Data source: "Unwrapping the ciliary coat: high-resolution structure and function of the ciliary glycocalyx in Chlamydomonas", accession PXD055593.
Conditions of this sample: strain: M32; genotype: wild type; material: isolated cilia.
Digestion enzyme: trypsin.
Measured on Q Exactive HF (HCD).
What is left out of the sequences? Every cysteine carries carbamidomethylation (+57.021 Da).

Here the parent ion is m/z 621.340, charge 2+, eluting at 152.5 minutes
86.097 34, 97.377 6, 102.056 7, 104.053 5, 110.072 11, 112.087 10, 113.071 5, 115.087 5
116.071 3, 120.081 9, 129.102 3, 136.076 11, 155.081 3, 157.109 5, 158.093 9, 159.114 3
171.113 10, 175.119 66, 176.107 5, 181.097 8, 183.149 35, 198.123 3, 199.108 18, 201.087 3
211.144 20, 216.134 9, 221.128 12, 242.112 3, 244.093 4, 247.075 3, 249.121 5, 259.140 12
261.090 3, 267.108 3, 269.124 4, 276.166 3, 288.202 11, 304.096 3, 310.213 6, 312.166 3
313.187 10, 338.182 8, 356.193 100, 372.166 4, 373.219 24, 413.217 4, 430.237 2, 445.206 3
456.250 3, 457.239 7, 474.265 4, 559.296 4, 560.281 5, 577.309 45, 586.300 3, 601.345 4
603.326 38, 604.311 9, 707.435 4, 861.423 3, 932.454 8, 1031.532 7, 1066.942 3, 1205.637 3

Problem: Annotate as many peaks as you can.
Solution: 86.097 Imm-L/I; 102.056 Imm-E; 104.053 Imm-M; 112.087 Imm-R-NH3; 157.109 y1-H2O; 158.093 y1-NH3; 175.119 y1; 183.149 a2; 211.144 b2; 310.213 b3; 601.345 y5; 861.423 y7; 932.454 y8; 1031.532 y9

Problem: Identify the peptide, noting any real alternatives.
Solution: PLVAMEINAQR 98%

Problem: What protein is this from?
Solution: Dynein-1-beta heavy chain, flagellar inner arm I1 complex (DHC10, Q9MBF8), residues 694 to 704.